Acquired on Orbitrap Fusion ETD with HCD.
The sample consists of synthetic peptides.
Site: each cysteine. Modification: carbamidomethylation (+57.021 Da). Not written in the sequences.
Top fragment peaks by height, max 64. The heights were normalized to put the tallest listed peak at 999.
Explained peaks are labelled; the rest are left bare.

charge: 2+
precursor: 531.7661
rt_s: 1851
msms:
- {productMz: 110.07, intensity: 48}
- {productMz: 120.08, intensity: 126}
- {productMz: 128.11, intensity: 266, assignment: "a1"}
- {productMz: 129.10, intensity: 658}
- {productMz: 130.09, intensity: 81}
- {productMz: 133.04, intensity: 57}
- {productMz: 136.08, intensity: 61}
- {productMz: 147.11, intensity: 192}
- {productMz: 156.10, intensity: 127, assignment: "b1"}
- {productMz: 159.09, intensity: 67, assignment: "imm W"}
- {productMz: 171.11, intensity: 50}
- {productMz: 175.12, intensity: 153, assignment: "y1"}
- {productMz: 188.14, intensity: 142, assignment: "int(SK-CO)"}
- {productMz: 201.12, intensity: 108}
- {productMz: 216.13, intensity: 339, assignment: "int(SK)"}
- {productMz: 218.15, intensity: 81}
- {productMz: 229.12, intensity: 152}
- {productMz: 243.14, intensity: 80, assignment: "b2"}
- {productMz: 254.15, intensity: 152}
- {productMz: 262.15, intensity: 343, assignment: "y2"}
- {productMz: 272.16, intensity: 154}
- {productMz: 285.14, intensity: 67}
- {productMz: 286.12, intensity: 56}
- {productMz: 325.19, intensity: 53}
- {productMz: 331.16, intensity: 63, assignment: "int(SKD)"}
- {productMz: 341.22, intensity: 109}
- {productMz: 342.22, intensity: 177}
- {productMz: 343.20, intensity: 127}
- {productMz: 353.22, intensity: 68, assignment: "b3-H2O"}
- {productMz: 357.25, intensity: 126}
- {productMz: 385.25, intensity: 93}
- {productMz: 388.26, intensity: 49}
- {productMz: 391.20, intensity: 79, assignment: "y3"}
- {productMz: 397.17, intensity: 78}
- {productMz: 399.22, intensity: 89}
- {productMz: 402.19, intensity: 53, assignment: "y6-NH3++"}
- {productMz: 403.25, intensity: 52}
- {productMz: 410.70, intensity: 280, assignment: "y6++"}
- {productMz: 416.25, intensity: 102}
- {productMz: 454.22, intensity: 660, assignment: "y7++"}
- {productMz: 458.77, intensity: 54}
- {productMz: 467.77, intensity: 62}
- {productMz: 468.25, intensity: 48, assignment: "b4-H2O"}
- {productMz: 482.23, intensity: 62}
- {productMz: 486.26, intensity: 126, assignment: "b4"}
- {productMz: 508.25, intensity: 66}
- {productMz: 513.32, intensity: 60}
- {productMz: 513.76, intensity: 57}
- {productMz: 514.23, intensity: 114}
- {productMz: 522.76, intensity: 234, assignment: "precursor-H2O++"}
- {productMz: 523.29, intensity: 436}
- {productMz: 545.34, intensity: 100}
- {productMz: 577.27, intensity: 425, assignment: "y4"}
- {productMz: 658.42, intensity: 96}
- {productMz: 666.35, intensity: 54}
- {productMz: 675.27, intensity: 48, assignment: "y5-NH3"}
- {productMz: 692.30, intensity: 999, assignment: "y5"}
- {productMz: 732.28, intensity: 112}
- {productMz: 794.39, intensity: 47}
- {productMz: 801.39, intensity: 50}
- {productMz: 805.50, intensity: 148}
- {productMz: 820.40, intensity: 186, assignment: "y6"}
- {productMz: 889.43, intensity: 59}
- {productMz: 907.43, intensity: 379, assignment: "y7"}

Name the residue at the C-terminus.
R, arginine.

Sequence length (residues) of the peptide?
Residue count: 8.

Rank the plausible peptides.
[+42.0106]-LSKDWESR
Estimated confidence: 90%
Other contenders: nothing close

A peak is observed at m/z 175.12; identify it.
That's y1 at m/z 175.12, in other words the last residue (R), charge 1+.

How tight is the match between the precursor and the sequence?
Theoretical m/z 531.7644; mass error +3.3 ppm.

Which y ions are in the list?
y1, y2, y3, y4, y5, y6 and y7.

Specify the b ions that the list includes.
b1, b2 and b4.